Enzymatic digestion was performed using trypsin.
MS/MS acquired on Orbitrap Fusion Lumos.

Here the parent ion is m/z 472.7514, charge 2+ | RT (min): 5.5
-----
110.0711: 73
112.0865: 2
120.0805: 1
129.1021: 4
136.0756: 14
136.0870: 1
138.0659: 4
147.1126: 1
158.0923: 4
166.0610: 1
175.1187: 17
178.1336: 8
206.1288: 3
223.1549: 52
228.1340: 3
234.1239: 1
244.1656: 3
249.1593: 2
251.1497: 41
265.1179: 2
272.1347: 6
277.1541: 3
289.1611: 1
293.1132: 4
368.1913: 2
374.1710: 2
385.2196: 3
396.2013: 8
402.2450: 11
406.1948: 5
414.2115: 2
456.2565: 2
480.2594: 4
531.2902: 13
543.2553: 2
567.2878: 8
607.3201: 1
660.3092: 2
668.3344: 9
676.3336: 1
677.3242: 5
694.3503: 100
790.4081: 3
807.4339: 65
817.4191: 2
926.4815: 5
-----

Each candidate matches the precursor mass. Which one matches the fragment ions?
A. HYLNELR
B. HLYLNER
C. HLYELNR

Option C: HLYELNR.

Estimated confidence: 0.99
Marked peaks: y(5) at 694.3503, imm(H) at 110.0711, y(6) at 807.4339, a(2) at 223.1549, b(2) at 251.1497, y(1) at 175.1187, imm(Y) at 136.0756, y(4) at 531.2902, y(3) at 402.2450, b(3)-H2O at 396.2013, b(4)^2 at 272.1347, internal LYE at 406.1948, y(5)-NH3 at 677.3242, y(1)-NH3 at 158.0923, internal YE at 293.1132, y(6)-NH3 at 790.4081, internal LN at 228.1340, internal LY at 277.1541, y(3)-NH3 at 385.2196, b(4) at 543.2553, internal YE-CO at 265.1179, internal LY-CO at 249.1593, imm(R-NH3) at 112.0865, b(3) at 414.2115, y(2) at 289.1611, y(5)-H2O at 676.3336